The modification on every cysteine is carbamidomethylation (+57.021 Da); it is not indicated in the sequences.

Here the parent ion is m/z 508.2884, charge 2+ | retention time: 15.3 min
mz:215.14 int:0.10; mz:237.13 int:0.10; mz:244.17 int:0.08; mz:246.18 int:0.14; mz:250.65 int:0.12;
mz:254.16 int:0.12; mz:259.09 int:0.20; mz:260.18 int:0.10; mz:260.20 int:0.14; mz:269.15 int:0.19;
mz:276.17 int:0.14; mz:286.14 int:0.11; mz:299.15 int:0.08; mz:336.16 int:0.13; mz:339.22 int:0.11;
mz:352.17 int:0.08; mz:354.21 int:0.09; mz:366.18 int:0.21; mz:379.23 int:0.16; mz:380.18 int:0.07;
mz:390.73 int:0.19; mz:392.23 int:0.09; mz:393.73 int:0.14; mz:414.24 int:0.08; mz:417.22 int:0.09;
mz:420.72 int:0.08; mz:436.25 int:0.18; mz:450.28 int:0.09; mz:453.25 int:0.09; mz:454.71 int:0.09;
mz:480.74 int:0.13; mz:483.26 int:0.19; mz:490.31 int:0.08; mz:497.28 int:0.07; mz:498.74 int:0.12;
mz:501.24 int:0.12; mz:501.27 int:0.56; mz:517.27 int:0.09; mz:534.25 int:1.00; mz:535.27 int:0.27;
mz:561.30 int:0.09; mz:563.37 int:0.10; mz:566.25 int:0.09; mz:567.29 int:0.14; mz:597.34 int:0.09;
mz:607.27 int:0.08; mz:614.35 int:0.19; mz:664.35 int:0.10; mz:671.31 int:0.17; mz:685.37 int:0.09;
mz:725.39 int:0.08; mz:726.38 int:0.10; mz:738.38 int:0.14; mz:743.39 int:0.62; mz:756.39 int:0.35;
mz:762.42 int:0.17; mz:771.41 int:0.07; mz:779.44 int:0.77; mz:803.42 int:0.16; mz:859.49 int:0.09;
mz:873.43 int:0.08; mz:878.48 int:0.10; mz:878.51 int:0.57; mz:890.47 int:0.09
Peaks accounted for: 563.37 y4, 779.44 y6 +DT, 878.51 y7 +V, 237.13 b2 +HV, 762.42 y6-NH3
Call: HVDTIFKR (confidence 99%)
Molecular formula: C46H74N14O12
Theoretical neutral mass: 1014.5611 Da
Precursor error: +1.2 ppm
Intensity explained: 16%
Bond coverage: 3 of 7
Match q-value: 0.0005
Protein's organism: Brucella abortus
Observed mass: 1014.562 Da
Residues the ladder does not order: D3-T4, I5-R8

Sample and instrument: Sample: Brucella abortus. The sample: material: cell lysate; extract: Strep-tag affinity pull-down of MpcA (MagStrep XT beads). Peptides were generated by digestion with trypsin. For these measurements the instrument was timsTOF Pro.